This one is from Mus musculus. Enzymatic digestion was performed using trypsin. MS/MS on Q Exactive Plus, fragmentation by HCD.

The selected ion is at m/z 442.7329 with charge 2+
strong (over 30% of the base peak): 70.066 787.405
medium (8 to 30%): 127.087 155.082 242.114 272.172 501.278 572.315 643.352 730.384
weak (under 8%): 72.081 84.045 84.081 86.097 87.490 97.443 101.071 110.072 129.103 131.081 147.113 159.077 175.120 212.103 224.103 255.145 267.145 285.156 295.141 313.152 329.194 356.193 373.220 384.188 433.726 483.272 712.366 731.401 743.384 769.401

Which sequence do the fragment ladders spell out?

The neutral mass of the precursor (m/z 442.7329, 2+) is 883.451 Da.

y series | from C-terminus | start H2O + H+ (19.018):
y1 175.120: +156.102 = R
y2 272.172: +97.052 = P
y3 373.220: +101.048 = T
y4 501.278: +128.058 = Q
y5 572.315: +71.037 = A
y6 643.352: +71.037 = A
y7 730.384: +87.032 = S
y8 787.405: +57.021 = G
Step from the last y ion to MH+: 97.05 = P

b fragments, read from the N-terminus, starting with one proton (1.007):
b2 155.082: +154.075 = a gap consistent with G + P
b3 242.114: +87.032 = S
b4 313.152: +71.038 = A
b5 384.188: +71.036 = A

Matched to PGSAAQTPR, 883.451 Da calc.

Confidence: 0.99
Fragment annotation: 70.07: imm. P, 84.05: imm. Q-NH3, 101.07: imm. Q, 127.09: a2, 131.08: int. SA-CO, 155.08: b2, 159.08: int. SA, 175.12: y1, 224.10: b3-H2O, 242.11: b3, 255.15: y2-NH3, 272.17: y2, 285.16: a4, 295.14: b4-H2O, 313.15: b4, 356.19: y3-NH3, 373.22: y3, 384.19: b5, 433.73: parent-H2O++, 483.27: y4-H2O, 501.28: y4, 572.32: y5, 643.35: y6, 730.38: y7, 769.40: y8-H2O, 787.41: y8